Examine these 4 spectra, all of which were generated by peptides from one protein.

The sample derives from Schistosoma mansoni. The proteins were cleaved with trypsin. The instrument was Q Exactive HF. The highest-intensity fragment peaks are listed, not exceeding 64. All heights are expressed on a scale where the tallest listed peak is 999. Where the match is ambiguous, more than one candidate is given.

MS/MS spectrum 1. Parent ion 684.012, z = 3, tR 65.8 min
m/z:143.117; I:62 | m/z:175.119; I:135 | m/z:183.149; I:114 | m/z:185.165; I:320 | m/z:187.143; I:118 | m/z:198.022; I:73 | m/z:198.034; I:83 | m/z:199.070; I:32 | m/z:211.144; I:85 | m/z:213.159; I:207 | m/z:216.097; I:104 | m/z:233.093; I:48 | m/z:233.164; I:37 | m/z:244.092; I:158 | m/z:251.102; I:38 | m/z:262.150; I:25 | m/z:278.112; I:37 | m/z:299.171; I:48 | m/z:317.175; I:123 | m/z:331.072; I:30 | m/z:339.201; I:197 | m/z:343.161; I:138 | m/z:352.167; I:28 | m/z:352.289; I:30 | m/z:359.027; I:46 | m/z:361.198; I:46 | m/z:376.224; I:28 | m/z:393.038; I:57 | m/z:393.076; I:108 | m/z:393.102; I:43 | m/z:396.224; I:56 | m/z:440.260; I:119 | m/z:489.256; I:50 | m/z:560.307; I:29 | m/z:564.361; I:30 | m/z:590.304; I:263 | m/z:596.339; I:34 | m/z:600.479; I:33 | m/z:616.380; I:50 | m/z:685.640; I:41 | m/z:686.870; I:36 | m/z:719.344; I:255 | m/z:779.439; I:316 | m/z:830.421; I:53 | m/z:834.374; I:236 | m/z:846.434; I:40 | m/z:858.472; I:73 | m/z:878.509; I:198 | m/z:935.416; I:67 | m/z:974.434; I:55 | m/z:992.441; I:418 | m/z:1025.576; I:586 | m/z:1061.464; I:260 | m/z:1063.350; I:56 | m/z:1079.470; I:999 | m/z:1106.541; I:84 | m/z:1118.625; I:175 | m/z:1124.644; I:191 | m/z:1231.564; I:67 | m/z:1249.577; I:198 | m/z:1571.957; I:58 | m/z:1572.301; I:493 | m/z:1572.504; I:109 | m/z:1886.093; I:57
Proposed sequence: VLYSPLQGISGTDETQWR
Estimated confidence: 99%
Next best: none
Annotated peaks: y1 175.119; internal PL-CO 183.149; a2 185.165; internal PL 211.144; b2 213.159; internal YS-H2O 233.093; internal YS 251.102; internal LQG 299.171; internal PLQ 339.201; y2 361.198; b3 376.224; internal PLQG 396.224; y3 489.256; b5 560.307; y4 590.304; internal PLQGIS 596.339; y5 719.344; y6 834.374; b8 858.472; y7 935.416; y8-H2O 974.434; y8 992.441; y9-H2O 1061.464; y9 1079.470; y11-H2O 1231.564; y11 1249.577

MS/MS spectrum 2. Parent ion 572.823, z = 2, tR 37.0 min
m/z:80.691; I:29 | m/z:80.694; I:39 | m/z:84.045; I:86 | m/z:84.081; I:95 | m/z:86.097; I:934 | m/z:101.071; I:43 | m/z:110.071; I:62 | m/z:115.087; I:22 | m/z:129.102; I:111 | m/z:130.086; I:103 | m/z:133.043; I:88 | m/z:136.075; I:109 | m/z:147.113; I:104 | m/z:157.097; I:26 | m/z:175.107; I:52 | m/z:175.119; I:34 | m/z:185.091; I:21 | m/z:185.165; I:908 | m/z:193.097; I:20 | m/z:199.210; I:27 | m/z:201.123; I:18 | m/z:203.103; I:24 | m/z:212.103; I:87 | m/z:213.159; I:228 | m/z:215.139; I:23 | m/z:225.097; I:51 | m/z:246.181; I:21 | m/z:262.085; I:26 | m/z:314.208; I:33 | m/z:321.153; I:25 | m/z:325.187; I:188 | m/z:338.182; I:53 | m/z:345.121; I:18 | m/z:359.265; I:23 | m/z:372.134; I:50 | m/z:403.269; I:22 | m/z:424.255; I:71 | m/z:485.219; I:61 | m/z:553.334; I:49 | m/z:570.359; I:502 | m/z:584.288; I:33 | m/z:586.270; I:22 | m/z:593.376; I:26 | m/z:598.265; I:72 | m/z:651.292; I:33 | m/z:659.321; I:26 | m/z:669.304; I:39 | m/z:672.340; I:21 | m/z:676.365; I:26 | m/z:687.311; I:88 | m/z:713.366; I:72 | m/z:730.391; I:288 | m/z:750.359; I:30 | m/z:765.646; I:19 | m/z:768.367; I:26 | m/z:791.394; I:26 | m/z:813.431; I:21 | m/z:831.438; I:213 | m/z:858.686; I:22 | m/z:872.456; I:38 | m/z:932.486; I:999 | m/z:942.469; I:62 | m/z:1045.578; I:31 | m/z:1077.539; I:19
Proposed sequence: VITTC[Carbamidomethyl]PNLVK
Estimated confidence: 99%
Next best: none
Annotated peaks: immonium K-NH3 84.081; immonium L/I 86.097; y1-H2O 129.102; y1-NH3 130.086; immonium C(cam) 133.043; y1 147.113; internal TT-CO 175.107; internal TT-H2O 185.091; a2 185.165; internal TT 203.103; internal PN 212.103; b2 213.159; internal IT 215.139; y2 246.181; internal TC[Carbamidomethyl] 262.085; b3 314.208; internal PNL 325.187; y3 359.265; internal C[Carbamidomethyl]PN 372.134; internal PNLV 424.255; internal C[Carbamidomethyl]PNL 485.219; y5-NH3 553.334; y5 570.359; b6 672.340; y6-NH3 713.366; y6 730.391; b7-H2O 768.367; y7-H2O 813.431; y7 831.438; y8 932.486; y9 1045.578

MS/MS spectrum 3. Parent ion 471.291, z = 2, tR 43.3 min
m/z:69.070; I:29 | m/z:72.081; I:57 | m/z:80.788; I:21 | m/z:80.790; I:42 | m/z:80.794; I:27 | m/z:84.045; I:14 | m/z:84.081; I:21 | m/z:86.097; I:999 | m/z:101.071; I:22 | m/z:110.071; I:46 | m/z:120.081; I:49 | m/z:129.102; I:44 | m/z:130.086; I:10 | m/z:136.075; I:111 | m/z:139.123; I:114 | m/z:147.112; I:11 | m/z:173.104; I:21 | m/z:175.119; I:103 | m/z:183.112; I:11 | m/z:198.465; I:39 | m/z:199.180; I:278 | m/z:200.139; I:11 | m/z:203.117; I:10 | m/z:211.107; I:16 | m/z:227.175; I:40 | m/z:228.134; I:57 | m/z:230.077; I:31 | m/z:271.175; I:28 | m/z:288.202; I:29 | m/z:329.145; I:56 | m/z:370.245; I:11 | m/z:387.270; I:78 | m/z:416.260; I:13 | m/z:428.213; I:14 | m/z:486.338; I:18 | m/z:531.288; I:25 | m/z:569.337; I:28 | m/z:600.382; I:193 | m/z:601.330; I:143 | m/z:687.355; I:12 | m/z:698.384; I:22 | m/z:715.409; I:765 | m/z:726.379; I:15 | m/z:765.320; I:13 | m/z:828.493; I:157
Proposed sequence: IIDNVVLR
Estimated confidence: 99%
Next best: none
Annotated peaks: immonium V 72.081; immonium L/I 86.097; y1 175.119; a2 199.180; b2 227.175; internal DN 230.077; y2-NH3 271.175; y2 288.202; internal DNV 329.145; y3-NH3 370.245; y3 387.270; internal DNVV 428.213; y4 486.338; y5 600.382; y6-NH3 698.384; y6 715.409; y7 828.493

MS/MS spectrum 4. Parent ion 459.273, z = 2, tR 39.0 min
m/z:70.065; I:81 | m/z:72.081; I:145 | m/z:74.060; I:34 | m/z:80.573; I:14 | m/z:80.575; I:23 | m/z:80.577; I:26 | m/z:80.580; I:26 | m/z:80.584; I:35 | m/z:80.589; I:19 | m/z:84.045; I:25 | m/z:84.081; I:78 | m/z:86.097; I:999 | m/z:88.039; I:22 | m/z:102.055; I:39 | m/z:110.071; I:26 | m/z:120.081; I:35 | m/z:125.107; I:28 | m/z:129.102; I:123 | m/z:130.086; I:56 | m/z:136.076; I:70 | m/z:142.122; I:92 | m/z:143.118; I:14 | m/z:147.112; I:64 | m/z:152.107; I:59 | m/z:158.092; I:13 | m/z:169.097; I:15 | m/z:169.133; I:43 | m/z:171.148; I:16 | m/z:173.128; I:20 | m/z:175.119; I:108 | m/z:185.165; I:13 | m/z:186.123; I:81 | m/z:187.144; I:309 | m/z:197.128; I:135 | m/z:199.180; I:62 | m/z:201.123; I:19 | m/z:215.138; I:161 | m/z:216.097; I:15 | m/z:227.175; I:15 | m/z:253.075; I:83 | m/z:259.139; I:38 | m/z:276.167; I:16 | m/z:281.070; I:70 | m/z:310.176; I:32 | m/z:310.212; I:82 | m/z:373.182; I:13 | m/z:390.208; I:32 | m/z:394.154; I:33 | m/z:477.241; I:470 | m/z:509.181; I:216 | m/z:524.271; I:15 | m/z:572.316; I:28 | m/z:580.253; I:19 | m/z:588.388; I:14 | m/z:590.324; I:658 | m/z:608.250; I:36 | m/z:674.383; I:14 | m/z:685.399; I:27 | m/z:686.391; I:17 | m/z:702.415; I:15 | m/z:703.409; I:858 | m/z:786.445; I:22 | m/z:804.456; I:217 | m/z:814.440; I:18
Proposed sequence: LTLLSNTR
Estimated confidence: 99%
Next best: none
Annotated peaks: immonium T 74.060; immonium L/I 86.097; y1-NH3 158.092; internal LS-CO 173.128; y1 175.119; a2 187.144; b2-H2O 197.128; internal LL-CO 199.180; internal LS 201.123; b2 215.138; internal NT 216.097; internal LL 227.175; y2-NH3 259.139; y2 276.167; b3-H2O 310.212; y3-NH3 373.182; y3 390.208; y4 477.241; y5-H2O 572.316; y5 590.324; y6-H2O 685.399; y6 703.409; y7-H2O 786.445; y7 804.456

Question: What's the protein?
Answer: Putative macroglobulin/complement (A0A3Q0KJ08).